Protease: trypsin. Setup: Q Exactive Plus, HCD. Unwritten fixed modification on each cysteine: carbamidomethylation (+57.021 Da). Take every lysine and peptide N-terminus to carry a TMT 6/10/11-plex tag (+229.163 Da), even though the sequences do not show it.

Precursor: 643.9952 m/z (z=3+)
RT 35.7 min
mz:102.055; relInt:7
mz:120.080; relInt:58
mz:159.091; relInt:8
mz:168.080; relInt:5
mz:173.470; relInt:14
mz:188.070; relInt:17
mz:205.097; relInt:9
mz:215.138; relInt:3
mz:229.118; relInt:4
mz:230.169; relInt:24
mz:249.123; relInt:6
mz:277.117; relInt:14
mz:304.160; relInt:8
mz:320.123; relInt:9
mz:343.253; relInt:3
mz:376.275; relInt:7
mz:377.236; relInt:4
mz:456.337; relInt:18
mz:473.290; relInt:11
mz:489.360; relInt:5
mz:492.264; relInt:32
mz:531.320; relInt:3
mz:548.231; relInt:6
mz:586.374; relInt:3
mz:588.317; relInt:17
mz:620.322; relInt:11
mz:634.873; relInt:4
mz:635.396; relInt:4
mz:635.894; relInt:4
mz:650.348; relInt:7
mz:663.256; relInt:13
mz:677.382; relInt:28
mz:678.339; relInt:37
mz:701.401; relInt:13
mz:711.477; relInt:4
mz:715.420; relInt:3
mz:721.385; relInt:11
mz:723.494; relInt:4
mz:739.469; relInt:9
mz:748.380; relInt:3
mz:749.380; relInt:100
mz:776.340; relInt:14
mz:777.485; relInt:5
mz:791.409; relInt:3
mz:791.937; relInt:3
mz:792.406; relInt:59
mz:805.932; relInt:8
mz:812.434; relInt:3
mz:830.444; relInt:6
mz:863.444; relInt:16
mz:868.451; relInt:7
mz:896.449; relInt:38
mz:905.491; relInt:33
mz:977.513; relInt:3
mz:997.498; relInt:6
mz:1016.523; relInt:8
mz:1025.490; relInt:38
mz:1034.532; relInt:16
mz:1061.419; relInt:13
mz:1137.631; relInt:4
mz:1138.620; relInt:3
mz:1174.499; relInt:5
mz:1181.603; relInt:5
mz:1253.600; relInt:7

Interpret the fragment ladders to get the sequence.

For precursor m/z 643.9952 and charge 3+: neutral mass 1928.964 Da.

With water plus a proton (19.018) as the starting point, the y ladder from the C-terminus reads:
y1 205.097: +186.079 = W
y2 320.123: +115.026 = D
y3 677.382: +357.259 = K(+229.16)
y4 792.406: +115.024 = D
y5 905.491: +113.085 = L/I
y6 1034.532: +129.041 = E
y7 1181.603: +147.071 = F
MH+ - last y ion: 748.37 = a gap, left open

The b series goes from the N-terminus, and its starting value is a proton (1.007):
b1 377.236: +376.229 = F with the terminal +229.16
b2 492.264: +115.028 = D
b3 678.339: +186.075 = W
b4 749.380: +71.041 = A
b5 896.449: +147.069 = F
b6 1025.490: +129.041 = E
b8 1253.600: +228.110 = possibly D + L/I, or E + V, or M + P (order not shown)
What remains between the final b ion and the whole peptide (MH+, less water)? 658.36 = a gap, left open

It matches FDWAFEIDKDW, which is 1928.971 Da by calculation. These steps cannot tell L from I.

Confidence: almost certain
Ion assignments: 102.055 (E immonium); 120.080 (F immonium); 159.091 (W immonium); 205.097 (y1); 229.118 (int ID); 230.169 (tag ion); 249.123 (int FE-CO); 277.117 (int FE); 320.123 (y2); 377.236 (b1); 473.290 (int DK); 492.264 (b2); 586.374 (int IDK); 588.317 (int DKD); 650.348 (a3); 677.382 (y3); 678.339 (b3); 701.401 (int IDKD); 715.420 (int EIDK); 721.385 (a4); 749.380 (b4); 792.406 (y4); 805.932 (b9²⁺); 863.444 (b10²⁺); 868.451 (a5); 896.449 (b5); 905.491 (y5); 997.498 (a6); 1016.523 (y6-H2O); 1025.490 (b6); 1034.532 (y6); 1181.603 (y7); 1253.600 (b8)